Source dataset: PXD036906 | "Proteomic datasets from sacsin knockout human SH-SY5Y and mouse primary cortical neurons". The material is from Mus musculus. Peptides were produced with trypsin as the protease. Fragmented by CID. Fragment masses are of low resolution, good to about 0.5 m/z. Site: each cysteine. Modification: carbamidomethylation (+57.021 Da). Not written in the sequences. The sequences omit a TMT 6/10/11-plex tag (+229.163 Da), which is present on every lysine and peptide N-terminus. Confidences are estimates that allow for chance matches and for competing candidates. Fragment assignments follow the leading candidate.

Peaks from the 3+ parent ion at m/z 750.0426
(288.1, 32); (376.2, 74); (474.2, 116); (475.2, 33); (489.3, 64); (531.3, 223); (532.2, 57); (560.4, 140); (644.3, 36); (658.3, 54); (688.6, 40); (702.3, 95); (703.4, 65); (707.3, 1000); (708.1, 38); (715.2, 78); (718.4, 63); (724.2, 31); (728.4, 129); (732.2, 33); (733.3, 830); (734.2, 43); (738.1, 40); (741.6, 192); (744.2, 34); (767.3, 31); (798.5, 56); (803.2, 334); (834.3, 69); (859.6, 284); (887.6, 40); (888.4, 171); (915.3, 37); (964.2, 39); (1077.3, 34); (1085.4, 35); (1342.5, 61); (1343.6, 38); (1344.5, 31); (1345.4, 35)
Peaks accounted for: [(288.1, "y2"), (474.2, "y4"), (475.2, "y4+i"), (531.3, "y5"), (532.2, "y5+i"), (644.3, "y6"), (658.3, "b11-H2O^2"), (733.3, "b5"), (734.2, "b5+i"), (767.3, "b13^2"), (803.2, "b14^2"), (834.3, "b6"), (859.6, "b15^2"), (888.4, "b16^2"), (915.3, "y9")]
Likeliest peptide: ESEASTPTATEAEALGGELR, high
Modifications: only the fixed ones | Elemental formula: C90[13C]4H155N24[15N]O38 | Error: -0.4 ppm | Share of listed intensity explained: 49% | Source protein: FERM domain-containing protein 5 (Frmd5, Q6P5H6) | Taxon: Mus musculus | Neutral mass: 2247.106 Da